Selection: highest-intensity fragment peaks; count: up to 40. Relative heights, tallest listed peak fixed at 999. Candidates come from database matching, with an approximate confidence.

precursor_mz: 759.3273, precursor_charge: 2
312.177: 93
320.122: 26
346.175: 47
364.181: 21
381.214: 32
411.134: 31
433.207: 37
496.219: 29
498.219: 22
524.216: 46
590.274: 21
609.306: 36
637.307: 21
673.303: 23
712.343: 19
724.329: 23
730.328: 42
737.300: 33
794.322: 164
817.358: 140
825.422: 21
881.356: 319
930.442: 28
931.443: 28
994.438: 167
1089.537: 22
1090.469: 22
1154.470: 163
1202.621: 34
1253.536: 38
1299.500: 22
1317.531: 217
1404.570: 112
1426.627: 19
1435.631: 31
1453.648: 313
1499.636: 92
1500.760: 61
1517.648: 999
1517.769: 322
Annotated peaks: 1517.648 precursor+ | 881.356 y7+ | 1317.531 y10+ | 994.438 y8+ | 794.322 y6+ | 1154.470 y9+ | 817.358 y7-CH4SO+ | 1404.570 y11+ | 312.177 y2+ | 346.175 b3-H2O+ | 524.216 b4+ | 730.328 y6-CH4SO+ | 1253.536 y10-CH4SO+ | 609.306 a5+ | 737.300 y5+ | 411.134 int. SYC[+57.0215] | 496.219 a4+ | 931.443 y8-CH4SO+ 13C | 930.442 y8-CH4SO+ | 673.303 y5-CH4SO+ | 724.329 b6+ | 1090.469 y9-CH4SO+ | 364.181 b3+ | 637.307 b5+ | 590.274 y4+
Sequences that fit:
1. LSYC[+57.0215]LSGM[+15.9949]YDHR (0.99)
PTMs: carbamidomethylation on C4 and oxidation on M8; Theoretical neutral mass: 1516.6439 Da; Precursor mass error: -2.5 ppm; Bonds covered: 9 of 11; Source protein: Heterogeneous nuclear ribonucleoprotein F (Hnrnpf, Q9Z2X1); Organism: Mus musculus; Neutral mass: 1516.640 Da; Peptide ends: one end was not made by the enzyme; Residues whose order the peaks leave open: Y9-D10, H11-R12

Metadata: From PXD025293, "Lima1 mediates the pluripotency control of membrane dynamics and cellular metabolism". The sample originates from Mus musculus. Recorded for this sample: treatment: proximity-dependent biotinylation of Lima1 interactors; extract: anti-biotin antibody enrichment of biotinylated peptides. Cleavage enzyme: trypsin. Measurements were performed with timsTOF Pro as the instrument. Where isotope peaks gave a fragment's charge, it was converted to its singly charged m/z.